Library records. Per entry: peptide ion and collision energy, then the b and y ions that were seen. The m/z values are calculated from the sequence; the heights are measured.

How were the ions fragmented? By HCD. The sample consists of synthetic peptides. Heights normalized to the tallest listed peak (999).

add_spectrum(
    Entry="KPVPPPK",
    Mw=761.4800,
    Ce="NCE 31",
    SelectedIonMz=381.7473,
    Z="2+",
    mz=np.array([147.113, 219.639, 226.155, 244.166, 325.223, 341.218, 422.276, 438.271, 519.329, 634.392]),
    rel=np.array([210, 60, 90, 240, 120, 250, 170, 999, 60, 210]),
    assignment=["y1", "y4²⁺", "b2", "y2", "b3", "y3", "b4", "y4", "b5", "y6"]
)

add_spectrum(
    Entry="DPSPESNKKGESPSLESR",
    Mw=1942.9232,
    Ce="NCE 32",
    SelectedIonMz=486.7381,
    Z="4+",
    mz=np.array([175.119, 213.087, 252.642, 262.151, 300.119, 344.685, 391.194, 481.233, 492.243, 504.278, 548.944, 577.955, 591.310, 609.328, 628.791, 688.362, 709.865, 720.834, 775.394, 961.458, 1089.553]),
    rel=np.array([190, 340, 70, 579, 230, 230, 999, 50, 40, 759, 290, 200, 519, 40, 90, 180, 140, 40, 70, 40, 40]),
    assignment=["y1", "b2", "y4²⁺", "y2", "b3", "y6²⁺", "y3", "y9²⁺", "b9²⁺", "y4", "y15³⁺", "y16³⁺", "y5", "y11²⁺", "b12²⁺", "y6", "y13²⁺", "b14²⁺", "y7", "y9", "y10"]
)

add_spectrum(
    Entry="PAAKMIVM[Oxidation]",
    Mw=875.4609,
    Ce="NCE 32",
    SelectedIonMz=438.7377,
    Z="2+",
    mz=np.array([166.053, 169.097, 240.134, 265.122, 306.681, 356.215, 368.229, 378.206, 499.270, 509.246, 612.354, 637.341, 708.378, 711.422, 779.415]),
    rel=np.array([999, 280, 220, 340, 30, 20, 160, 50, 260, 50, 230, 70, 160, 100, 230]),
    assignment=["y1", "b2", "b3", "y2", "b6²⁺", "b7²⁺", "b4", "y3", "b5", "y4", "b6", "y5", "y6", "b7", "y7"]
)